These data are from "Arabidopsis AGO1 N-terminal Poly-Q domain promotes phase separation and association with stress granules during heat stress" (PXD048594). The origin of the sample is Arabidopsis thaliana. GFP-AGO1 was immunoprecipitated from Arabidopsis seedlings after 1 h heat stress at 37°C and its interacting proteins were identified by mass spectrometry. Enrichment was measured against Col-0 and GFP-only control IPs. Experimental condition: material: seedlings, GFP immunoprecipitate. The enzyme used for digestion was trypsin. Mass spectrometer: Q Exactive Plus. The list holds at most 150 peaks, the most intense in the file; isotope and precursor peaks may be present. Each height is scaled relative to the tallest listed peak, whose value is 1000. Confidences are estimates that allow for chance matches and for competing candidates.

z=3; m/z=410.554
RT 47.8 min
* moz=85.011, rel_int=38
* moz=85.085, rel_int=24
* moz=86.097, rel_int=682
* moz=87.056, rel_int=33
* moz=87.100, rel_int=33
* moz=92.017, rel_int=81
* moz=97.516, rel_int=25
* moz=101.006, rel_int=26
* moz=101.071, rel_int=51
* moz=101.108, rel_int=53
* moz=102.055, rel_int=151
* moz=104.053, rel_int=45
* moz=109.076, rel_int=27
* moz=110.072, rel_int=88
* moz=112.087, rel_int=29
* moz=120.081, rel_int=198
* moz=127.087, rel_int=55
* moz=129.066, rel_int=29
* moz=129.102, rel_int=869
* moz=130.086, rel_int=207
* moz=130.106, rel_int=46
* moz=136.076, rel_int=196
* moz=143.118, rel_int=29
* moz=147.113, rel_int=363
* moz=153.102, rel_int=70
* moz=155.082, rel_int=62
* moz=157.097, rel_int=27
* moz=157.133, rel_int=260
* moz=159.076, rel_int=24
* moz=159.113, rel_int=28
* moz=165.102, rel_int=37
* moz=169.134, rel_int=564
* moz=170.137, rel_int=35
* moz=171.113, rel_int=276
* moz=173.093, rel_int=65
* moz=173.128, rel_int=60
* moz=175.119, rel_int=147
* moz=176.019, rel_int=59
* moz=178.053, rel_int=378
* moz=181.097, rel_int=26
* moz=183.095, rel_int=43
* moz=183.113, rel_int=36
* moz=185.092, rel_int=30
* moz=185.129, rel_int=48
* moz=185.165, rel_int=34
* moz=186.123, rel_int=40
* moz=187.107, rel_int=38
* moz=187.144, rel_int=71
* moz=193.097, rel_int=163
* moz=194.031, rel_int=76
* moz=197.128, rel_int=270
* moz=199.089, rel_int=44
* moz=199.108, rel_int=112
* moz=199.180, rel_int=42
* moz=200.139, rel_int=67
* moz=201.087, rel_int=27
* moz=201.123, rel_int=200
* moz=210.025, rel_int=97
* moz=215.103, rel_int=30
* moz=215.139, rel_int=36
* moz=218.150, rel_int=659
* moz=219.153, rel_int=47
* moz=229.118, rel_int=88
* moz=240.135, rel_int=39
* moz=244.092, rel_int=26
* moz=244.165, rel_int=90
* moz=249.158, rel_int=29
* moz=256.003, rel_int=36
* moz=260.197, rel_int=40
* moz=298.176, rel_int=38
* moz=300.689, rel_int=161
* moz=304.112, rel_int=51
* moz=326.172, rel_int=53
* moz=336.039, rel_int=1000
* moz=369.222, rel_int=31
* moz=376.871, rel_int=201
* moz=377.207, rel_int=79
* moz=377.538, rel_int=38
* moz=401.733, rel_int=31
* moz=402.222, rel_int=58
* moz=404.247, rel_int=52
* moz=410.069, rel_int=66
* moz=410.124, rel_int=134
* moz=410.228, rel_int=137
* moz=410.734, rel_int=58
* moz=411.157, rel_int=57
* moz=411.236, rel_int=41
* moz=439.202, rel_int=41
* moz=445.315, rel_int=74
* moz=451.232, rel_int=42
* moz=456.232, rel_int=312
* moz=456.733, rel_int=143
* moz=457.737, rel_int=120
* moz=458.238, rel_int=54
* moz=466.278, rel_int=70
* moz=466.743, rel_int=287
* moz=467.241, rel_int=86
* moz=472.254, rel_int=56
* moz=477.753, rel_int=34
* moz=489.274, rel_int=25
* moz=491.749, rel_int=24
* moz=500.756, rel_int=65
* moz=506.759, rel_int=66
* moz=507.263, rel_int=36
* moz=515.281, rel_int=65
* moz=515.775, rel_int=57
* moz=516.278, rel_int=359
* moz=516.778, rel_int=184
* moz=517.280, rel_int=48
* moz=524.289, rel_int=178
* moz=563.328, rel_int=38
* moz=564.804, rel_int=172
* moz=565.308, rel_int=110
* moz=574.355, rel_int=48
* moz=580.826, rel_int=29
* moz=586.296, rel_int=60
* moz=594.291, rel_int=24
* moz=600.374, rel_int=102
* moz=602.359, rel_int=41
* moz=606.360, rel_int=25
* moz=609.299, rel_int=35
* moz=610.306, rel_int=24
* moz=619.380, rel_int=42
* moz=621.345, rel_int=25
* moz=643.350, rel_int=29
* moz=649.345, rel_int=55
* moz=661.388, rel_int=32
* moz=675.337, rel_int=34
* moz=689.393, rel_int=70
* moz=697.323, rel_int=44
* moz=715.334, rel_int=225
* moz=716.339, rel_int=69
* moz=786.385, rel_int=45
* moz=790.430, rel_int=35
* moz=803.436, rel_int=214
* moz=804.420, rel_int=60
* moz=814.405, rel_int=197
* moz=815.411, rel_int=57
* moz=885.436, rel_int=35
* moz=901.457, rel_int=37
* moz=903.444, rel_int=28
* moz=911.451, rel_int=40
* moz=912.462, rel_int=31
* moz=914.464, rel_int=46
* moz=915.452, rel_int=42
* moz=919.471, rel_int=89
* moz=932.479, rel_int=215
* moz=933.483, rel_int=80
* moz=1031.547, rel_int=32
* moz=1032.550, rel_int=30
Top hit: TPVENSLRDAK (confident, 99%)
PTMs: none; Chemical formula: C51H88N16O19; Theoretical neutral mass: 1228.6412 Da; Intensity explained: 42%; Neutral mass: 1228.640 Da
Explained peaks: 129.102 y1-18; 86.097 imm(L/I); 218.150 y2; 147.113 y1; 516.278 y9(2+); 466.743 y8(2+); 171.113 a2; 932.479 y8; 803.436 y7; 130.086 y1-17; 376.871 y10(3+); 201.123 y2-17; 516.778 y9(2+) iso1; 564.804 y10(2+); 102.055 imm(E); 199.108 b2; 565.308 y10(2+) iso1; 467.241 y8(2+) iso1; 933.483 y8 iso1; 377.207 y10(3+) iso1; 689.393 y6; 200.139 y2-18; 506.759 b9(2+); 402.222 y7(2+); 472.254 y4-17; 326.172 internal PVE; 101.108 imm(K); 517.280 y9(2+) iso2; 219.153 y2 iso1; 914.464 y8-18; 130.106 y1-18 iso1; 915.452 y8-17; 602.359 y5; 298.176 b3; 377.538 y10(3+) iso2; 507.263 b9(2+) iso1; 87.056 imm(N); 87.100 imm(L/I) iso1; 1031.547 y9; 1032.550 y9 iso1; 112.087 imm(R-17); 181.097 b2-18; 489.274 y4
Likely also present: AIKEESEGKLK (3+, m/z 411.23): 185.129 b2; 260.197 y2; 445.315 y4; 574.355 y5; 661.388 y6; 790.430 y7; 919.471 y8